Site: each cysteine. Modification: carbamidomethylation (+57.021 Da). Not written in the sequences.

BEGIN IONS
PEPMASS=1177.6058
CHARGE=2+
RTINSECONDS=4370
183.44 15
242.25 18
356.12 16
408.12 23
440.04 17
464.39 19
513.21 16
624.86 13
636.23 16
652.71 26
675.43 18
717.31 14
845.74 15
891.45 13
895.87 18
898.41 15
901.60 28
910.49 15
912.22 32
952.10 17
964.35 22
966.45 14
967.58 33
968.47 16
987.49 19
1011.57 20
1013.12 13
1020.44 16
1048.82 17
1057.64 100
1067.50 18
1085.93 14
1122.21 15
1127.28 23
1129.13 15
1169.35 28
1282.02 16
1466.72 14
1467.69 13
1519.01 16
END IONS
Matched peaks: 464.39 y4, 966.45 y9, 1466.72 y15, 242.25 b2 +LK, 1467.69 y15 iso1
Best hit: LKPEEYQGGVTSVSNLGMFGIK, low
Precursor neutral mass: 2353.197 Da

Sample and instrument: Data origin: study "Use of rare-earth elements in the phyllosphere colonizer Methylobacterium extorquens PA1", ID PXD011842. This sample is of Methylorubrum extorquens PA1 origin. Recorded for this sample: strain: PA1; material: bacterial cells. Protease: trypsin. The mass spectrometer used was Orbitrap Fusion, with HCD as the fragmentation method. Fragments were measured at unit resolution, so match them within 0.5 m/z.